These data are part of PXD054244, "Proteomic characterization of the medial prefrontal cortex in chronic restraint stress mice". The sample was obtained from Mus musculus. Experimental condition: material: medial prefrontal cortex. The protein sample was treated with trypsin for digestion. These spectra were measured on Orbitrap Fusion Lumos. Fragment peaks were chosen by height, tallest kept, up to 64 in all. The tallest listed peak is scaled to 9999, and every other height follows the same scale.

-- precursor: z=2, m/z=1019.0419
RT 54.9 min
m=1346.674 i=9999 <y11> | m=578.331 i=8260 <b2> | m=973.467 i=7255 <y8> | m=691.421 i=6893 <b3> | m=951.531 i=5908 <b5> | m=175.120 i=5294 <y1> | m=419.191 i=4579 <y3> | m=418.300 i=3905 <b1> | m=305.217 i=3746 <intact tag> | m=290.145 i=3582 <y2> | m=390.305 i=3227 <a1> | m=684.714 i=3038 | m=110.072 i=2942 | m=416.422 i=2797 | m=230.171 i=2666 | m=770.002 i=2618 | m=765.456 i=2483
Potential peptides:
* (+304.21)-LC(+57.02)LPYIPQLTDEDR 0.99
Modified residues: a TMTpro tag on the N-terminus and carbamidomethylation on C2 | Molecular formula: C84[13C]7H146N20[15N]2O28S | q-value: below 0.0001 | Protein match: Protein EFR3 homolog B (Efr3b, Q6ZQ18) | Taxon: Mus musculus | Measured neutral mass: 2036.069 Da | Order not fixed by the main ion series: P4-Y5, P7-D11